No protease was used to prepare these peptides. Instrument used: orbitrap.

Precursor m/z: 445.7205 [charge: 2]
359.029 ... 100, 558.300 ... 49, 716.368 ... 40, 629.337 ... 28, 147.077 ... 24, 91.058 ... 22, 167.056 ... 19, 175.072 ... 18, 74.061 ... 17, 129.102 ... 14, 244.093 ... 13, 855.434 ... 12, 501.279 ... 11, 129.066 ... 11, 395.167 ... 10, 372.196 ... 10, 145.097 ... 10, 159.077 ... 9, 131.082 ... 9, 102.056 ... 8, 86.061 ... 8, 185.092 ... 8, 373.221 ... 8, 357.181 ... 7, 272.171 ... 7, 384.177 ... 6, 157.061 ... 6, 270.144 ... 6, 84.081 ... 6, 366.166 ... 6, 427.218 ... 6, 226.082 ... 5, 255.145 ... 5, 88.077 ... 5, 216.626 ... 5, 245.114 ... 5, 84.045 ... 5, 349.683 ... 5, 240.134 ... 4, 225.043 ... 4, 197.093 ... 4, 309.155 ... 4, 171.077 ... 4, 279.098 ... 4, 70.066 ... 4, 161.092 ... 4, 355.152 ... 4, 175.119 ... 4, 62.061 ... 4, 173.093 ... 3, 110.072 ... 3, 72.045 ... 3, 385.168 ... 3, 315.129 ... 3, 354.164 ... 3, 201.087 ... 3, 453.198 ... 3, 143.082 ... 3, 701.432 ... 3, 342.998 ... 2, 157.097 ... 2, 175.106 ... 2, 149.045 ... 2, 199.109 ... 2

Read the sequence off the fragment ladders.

Given a precursor m/z of 445.7205 and a charge of 2+, the neutral mass equals 889.426 Da.

Beginning at water plus a proton (19.018), read the y ions from the C-terminus:
y1 175.119: +156.101 = R
y2 272.171: +97.052 = P
y3 373.221: +101.050 = T
y4 501.279: +128.058 = Q
y5 558.300: +57.021 = G
y6 629.337: +71.037 = A
y7 716.368: +87.031 = S
The last y ion falls 174.07 short of MH+, which corresponds to a gap, perhaps A + C, or S + S

Reading, N- to C-terminus: [174.07]SAGQTPR (unresolved stretches are given as masses).

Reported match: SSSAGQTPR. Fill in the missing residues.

174.07: SS, 174.064 by calculation
Calculated mass 889.425 Da; observed 889.426 Da.

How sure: confident, 99%
Assigned peaks: 558.30 = y_5, 716.37 = y_7, 629.34 = y_6, 147.08 = a_2, 175.07 = b_2, 74.06 = imm. T, 244.09 = b_3-18, 501.28 = y_4, 373.22 = y_3, 272.17 = y_2, 157.06 = b_2-18, 255.15 = y_2-17, 84.05 = imm. Q-17, 349.68 = y_7-18^2, 70.07 = imm. P, 175.12 = y_1, 315.13 = b_4-18